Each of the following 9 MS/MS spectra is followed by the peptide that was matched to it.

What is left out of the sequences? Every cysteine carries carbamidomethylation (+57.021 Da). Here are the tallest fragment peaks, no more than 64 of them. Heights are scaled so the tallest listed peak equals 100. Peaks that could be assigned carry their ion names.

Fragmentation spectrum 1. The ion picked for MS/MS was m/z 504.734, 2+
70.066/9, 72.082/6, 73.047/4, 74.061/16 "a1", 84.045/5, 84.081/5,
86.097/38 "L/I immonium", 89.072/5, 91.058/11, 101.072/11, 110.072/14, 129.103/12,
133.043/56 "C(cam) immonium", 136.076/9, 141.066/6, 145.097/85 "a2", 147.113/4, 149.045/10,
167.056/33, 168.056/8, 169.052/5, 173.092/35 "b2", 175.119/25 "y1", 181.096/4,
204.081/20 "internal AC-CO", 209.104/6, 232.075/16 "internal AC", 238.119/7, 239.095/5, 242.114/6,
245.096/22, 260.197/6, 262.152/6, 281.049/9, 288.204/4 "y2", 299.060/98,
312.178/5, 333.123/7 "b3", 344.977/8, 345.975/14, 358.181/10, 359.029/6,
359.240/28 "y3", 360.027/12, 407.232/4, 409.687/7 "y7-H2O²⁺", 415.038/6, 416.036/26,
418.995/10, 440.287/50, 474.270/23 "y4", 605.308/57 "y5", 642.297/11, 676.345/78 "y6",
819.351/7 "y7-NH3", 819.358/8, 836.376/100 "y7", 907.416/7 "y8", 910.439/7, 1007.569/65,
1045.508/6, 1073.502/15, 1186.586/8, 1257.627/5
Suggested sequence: TACAMDAIR
Est. probability: 99%
Lower-ranked matches: -
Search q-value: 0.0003

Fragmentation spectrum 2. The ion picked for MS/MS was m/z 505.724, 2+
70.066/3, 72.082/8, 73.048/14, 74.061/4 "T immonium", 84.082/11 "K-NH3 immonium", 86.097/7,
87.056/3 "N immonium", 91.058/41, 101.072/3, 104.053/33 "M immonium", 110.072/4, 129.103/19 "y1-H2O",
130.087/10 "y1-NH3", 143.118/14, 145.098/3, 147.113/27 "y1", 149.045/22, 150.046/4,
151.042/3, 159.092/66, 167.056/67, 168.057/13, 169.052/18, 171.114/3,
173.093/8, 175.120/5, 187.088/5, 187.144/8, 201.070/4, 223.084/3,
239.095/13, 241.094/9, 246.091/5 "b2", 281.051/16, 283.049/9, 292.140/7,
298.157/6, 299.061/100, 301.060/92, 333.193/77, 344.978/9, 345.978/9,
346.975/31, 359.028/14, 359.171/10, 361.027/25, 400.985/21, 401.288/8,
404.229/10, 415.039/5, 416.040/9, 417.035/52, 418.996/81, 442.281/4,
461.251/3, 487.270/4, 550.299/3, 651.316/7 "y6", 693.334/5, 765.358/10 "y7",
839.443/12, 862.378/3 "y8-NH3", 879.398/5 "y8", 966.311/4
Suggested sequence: MNNGMNTTK
Est. probability: 90%
Lower-ranked matches: -
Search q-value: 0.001; From protein: PLP-dependent aminotransferase family protein (HWQ14_10400, A0A7H8UDT9); Taxon: Enterobacter cloacae

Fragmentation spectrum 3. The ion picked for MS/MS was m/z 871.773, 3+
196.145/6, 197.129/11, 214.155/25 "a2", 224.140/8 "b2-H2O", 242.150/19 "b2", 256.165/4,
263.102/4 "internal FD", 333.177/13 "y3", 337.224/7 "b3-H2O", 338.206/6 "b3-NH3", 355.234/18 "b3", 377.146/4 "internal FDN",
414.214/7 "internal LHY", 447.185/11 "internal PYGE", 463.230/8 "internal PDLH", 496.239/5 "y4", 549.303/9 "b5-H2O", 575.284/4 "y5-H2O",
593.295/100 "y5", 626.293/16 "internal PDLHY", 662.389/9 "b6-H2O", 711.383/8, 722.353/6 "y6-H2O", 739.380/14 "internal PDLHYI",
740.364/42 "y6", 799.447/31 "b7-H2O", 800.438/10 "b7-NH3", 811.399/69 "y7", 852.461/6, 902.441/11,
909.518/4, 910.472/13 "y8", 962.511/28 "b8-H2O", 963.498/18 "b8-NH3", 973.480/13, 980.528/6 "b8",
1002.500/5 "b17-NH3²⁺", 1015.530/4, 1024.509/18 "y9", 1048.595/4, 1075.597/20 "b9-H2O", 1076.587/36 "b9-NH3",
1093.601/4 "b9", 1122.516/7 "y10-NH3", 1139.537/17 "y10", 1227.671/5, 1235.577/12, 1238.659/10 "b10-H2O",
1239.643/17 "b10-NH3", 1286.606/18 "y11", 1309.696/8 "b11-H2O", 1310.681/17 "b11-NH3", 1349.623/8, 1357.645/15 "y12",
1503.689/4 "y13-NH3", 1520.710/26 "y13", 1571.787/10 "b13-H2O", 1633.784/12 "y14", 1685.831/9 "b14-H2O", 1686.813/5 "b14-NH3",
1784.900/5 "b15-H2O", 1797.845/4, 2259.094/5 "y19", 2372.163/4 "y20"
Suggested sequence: QLLPDLHYIYAFDNVAFPYGEK
Est. probability: 99%
Lower-ranked matches: -
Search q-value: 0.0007; From protein: Glutamate racemase (murI, A0ABD0BIX1); Taxon: Enterobacter cloacae

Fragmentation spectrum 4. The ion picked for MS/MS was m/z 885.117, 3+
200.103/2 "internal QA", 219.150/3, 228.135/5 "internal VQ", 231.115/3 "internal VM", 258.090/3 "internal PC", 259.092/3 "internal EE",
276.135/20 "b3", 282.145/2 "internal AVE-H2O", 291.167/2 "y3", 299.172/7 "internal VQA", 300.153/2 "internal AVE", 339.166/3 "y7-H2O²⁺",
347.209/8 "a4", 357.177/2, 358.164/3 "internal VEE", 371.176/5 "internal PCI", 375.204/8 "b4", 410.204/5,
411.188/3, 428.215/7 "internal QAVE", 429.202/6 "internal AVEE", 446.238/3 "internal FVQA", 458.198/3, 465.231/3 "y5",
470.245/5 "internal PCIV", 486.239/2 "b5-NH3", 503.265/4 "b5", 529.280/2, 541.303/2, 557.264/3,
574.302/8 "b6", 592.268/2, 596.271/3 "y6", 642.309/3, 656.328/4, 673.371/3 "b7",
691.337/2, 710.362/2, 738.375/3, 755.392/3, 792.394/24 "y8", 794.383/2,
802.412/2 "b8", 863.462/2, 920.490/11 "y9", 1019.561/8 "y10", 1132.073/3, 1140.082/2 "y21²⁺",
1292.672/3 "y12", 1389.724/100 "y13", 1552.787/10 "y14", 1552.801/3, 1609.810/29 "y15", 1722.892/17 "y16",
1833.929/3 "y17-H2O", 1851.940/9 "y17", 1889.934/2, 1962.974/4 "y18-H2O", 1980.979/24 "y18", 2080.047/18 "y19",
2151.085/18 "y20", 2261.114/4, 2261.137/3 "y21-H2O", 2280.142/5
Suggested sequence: AGFVQAVEEIGYPCIVKPVMSSSGK
Est. probability: 99%
Lower-ranked matches: -
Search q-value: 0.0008; From protein: Formate-dependent phosphoribosylglycinamide formyltransferase (purT, A0A7H8UFW8); Taxon: Enterobacter cloacae

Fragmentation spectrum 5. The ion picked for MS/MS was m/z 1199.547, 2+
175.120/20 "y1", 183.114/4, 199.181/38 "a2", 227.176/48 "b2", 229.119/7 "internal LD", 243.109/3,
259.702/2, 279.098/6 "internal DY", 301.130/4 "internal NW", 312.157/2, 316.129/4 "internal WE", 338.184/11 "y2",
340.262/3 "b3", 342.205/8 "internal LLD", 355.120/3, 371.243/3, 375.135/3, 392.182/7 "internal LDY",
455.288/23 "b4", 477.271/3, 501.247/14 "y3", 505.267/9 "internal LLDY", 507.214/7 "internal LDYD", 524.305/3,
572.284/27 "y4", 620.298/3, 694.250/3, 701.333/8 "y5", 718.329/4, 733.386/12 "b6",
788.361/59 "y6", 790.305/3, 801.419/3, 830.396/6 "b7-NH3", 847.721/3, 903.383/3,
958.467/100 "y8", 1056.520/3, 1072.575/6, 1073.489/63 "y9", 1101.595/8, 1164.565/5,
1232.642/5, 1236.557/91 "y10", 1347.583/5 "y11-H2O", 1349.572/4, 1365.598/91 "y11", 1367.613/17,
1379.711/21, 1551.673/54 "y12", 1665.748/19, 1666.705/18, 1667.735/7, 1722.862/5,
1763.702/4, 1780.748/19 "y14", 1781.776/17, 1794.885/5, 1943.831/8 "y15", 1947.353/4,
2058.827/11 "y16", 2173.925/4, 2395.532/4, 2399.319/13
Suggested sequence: LLLDYDNWEYDGISEAYYR
Est. probability: 99%
Lower-ranked matches: -
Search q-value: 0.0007; From protein: ATP-binding protein (HWQ14_16320, A0A7H8UHH1); Taxon: Enterobacter cloacae

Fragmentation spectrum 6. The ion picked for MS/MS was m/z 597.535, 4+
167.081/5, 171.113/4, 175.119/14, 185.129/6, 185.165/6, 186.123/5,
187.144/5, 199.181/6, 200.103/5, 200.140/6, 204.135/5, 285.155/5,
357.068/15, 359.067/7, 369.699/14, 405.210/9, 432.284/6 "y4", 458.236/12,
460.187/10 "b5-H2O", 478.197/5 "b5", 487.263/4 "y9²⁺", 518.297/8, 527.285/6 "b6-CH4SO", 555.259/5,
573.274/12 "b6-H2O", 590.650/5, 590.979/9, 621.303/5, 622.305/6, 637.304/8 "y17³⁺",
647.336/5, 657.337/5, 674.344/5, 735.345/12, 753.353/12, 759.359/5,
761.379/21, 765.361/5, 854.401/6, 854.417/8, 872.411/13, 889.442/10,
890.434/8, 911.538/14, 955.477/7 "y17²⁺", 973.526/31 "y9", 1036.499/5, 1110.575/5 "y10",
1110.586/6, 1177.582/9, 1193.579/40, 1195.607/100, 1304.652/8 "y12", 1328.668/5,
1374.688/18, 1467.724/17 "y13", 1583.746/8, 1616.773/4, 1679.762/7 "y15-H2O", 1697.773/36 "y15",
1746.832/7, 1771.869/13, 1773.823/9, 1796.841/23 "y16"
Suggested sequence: TGTAM[+15.9949]LVDDYGHHPTEVDATIK
Est. probability: 90%
Lower-ranked matches: -
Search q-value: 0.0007; From protein: UDP-N-acetylmuramate--L-alanine ligase (murC, A0A7H8U970); Taxon: Enterobacter cloacae

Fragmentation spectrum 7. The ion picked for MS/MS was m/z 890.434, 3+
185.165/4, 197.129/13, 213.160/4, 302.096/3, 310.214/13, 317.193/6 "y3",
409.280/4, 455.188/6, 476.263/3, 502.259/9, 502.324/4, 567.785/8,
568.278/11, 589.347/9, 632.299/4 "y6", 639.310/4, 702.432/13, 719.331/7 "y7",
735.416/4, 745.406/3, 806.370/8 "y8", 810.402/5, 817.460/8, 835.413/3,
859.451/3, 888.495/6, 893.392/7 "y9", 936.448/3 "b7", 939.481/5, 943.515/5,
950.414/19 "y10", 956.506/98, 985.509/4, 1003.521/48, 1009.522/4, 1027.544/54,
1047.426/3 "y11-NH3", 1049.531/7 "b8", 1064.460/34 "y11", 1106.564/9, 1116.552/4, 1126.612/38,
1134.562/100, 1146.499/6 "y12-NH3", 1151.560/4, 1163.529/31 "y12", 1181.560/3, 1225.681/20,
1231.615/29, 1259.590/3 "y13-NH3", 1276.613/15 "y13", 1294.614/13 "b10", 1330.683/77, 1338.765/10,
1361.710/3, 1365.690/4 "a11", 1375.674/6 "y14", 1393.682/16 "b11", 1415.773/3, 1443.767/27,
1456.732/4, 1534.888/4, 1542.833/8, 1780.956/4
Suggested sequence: IEKDWYTLMNVIVNGSSSEADAAR
Est. probability: 99%
Lower-ranked matches: -
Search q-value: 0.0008; From protein: Stringent starvation protein A (sspA, A0A7H8UFI5); Taxon: Enterobacter cloacae

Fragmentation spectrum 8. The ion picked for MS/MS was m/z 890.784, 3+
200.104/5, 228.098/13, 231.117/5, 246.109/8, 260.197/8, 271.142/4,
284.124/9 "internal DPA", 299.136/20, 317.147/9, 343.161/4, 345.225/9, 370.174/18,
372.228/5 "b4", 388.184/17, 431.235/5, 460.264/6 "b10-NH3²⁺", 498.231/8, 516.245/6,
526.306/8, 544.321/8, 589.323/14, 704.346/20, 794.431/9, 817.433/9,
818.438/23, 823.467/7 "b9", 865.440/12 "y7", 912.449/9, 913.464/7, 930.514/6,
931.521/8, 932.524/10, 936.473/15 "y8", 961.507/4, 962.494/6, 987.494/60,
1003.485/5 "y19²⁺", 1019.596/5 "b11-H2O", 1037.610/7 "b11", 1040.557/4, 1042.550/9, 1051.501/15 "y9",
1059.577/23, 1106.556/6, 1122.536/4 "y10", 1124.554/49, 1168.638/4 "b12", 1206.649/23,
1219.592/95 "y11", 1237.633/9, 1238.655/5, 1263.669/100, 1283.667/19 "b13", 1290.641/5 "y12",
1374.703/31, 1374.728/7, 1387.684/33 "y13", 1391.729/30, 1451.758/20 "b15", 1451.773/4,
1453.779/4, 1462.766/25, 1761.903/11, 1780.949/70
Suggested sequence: KAATPPVSALTMDPAPADAACLQAFR
Est. probability: 90%
Lower-ranked matches: -
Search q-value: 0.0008; From protein: Indolepyruvate decarboxylase (ipdC, A0A7H8UEH7); Taxon: Enterobacter cloacae

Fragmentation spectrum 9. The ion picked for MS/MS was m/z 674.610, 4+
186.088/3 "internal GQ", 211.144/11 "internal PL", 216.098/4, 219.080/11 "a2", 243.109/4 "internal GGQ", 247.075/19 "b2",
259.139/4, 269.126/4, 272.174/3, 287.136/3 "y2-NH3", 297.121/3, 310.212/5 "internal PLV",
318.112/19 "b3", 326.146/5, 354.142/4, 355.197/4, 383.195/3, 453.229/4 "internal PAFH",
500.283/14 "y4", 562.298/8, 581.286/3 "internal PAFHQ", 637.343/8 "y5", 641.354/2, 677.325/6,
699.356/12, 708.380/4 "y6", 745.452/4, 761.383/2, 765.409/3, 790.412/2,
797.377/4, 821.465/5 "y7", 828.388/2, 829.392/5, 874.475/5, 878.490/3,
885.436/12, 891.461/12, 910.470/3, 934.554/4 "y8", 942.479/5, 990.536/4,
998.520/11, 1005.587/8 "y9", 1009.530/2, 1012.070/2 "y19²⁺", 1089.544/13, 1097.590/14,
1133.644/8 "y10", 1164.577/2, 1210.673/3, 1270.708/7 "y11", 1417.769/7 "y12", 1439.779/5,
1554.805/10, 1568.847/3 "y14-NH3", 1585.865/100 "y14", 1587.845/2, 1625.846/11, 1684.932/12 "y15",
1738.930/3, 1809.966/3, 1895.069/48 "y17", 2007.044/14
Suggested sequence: DMALGGQGAPLVPAFHQALLAHPVER
Est. probability: 99%
Lower-ranked matches: -
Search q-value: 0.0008; From protein: Anhydro-N-acetylmuramic acid kinase (anmK, A0ABD0BJG6); Taxon: Enterobacter cloacae

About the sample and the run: The sample was taken from Enterobacter cloacae. The digestion used trypsin. Acquired on Q Exactive Plus. Peaks come from MaxQuant's processed lists, in which most multiply charged fragments are given as 1+.